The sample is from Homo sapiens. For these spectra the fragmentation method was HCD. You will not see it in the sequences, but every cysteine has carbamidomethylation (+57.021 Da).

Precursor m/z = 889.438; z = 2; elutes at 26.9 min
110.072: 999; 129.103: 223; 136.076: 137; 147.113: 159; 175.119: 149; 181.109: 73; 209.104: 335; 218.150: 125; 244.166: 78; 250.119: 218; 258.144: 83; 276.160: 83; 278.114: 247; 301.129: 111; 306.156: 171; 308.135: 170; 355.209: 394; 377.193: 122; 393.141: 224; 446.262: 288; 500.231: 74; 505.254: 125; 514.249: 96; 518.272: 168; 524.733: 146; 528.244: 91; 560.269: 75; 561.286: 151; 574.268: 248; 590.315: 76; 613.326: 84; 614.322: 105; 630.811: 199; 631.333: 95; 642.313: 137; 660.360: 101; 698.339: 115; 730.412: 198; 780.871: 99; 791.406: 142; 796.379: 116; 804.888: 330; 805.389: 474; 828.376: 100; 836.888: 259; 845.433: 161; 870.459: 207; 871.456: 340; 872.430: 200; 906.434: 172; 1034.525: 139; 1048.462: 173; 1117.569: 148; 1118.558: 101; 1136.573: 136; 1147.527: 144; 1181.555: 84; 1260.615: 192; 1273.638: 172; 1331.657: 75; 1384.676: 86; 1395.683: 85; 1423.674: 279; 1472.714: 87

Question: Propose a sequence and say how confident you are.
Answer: PAHAQHYQDVLYHAK (strong, 90%)

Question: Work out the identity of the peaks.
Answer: 110.072 is immonium H, 129.103 is y1-H2O, 136.076 is immonium Y, 147.113 is y1, 181.109 is int AH-CO, 209.104 is int AH, 218.150 is y2, 301.129 is int HY, 306.156 is b3, 355.209 is y3, 377.193 is b4, 505.254 is b5, 518.272 is y4, 524.733 is b9++, 574.268 is b10++, 630.811 is b11++, 642.313 is b6, 780.871 is b13++, 1048.462 is b9, 1118.558 is y9-H2O, 1136.573 is y9, 1147.527 is b10, 1260.615 is b11, 1273.638 is y10, 1384.676 is y11-NH3, 1395.683 is a12, 1423.674 is b12

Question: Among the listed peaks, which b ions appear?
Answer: b3, b4, b5, b6, b9, b10, b11, b12 and b13.

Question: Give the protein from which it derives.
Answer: Ras GTPase-activating-like protein IQGAP2 (IQGAP2, Q13576), residues 488 to 502.

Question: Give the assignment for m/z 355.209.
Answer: Ion y3 is the peak at m/z 355.209: the last 3 residues (HAK), charge 1+.

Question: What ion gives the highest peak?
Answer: That peak, m/z 110.072, is immonium H: the immonium ion of histidine.